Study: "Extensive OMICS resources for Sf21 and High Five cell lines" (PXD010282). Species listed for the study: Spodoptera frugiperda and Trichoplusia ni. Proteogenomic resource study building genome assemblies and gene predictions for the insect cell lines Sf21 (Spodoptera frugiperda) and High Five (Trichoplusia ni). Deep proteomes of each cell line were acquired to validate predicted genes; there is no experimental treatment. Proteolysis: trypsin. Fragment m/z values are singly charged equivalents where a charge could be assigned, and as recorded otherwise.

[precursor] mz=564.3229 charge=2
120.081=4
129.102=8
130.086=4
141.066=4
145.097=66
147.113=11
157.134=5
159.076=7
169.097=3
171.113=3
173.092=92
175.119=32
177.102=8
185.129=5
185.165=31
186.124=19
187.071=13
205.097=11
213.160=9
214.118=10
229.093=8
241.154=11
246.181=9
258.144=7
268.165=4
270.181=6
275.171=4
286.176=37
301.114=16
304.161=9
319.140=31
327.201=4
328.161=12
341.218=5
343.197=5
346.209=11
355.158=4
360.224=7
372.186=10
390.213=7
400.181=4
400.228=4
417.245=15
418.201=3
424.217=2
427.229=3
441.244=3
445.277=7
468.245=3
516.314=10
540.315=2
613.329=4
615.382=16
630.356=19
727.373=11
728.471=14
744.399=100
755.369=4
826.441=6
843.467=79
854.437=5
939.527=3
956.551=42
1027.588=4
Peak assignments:
b3: 301.114
y6: 615.382
y7: 728.471
b2: 187.071
y1: 147.113
y3: 346.209
a4: 372.186
y1-18: 129.102
a2: 159.076
y4: 445.277
y2-17: 258.144
y2: 275.171
y1-17: 130.086
b4: 400.181
ID: GENVIGIVAQK (90%)
Explained intensity: 14%
Taxon: Spodoptera frugiperda
Order taken from the database: G1-E2, G6-I7